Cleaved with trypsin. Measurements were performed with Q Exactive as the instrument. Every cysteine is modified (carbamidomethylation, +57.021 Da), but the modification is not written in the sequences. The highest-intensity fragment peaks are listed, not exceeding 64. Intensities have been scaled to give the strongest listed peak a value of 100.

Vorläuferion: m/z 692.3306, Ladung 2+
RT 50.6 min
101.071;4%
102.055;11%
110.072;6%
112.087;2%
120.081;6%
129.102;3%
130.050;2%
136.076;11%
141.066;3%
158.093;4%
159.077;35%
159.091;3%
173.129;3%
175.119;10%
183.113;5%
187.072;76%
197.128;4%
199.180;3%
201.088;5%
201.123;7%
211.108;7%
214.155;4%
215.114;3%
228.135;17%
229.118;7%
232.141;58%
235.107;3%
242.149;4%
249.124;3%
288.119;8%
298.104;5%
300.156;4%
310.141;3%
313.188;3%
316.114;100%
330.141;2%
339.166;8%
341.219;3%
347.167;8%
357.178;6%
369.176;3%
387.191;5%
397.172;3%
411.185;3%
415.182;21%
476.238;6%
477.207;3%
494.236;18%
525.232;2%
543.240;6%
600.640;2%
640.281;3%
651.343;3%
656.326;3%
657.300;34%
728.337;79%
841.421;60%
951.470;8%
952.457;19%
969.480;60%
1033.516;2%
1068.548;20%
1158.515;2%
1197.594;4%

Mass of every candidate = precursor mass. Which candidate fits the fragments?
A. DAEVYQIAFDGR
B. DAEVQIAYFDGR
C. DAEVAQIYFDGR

Choice B, DAEVQIAYFDGR.

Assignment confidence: 99%
Ions assigned:
- immonium Q, 101.07
- immonium E, 102.06
- immonium R-NH3, 112.09
- immonium F, 120.08
- immonium Y, 136.08
- y_1-NH3, 158.09
- a_2, 159.08
- y_1, 175.12
- b_2, 187.07
- int. AE, 201.09
- int. EV-CO, 201.12
- int. EV-H2O, 211.11
- int. QI-CO, 214.16
- y_2-NH3, 215.11
- int. VQ, 228.14
- int. EV, 229.12
- y_2, 232.14
- int. AY, 235.11
- int. QI, 242.15
- a_3, 288.12
- b_3-H2O, 298.10
- int. AEV, 300.16
- int. QIA, 313.19
- b_3, 316.11
- y_3-NH3, 330.14
- int. EVQ-H2O, 339.17
- int. VQI, 341.22
- y_3, 347.17
- int. EVQ, 357.18
- a_4, 387.19
- b_4-H2O, 397.17
- b_4, 415.18
- y_8-H2O++, 476.24
- y_4-NH3, 477.21
- y_4, 494.24
- b_5-H2O, 525.23
- b_5, 543.24
- b_6, 656.33
- y_5, 657.30
- y_6, 728.34
- y_7, 841.42
- y_8-H2O, 951.47
- y_8-NH3, 952.46
- y_8, 969.48
- y_9, 1068.55
- y_10, 1197.59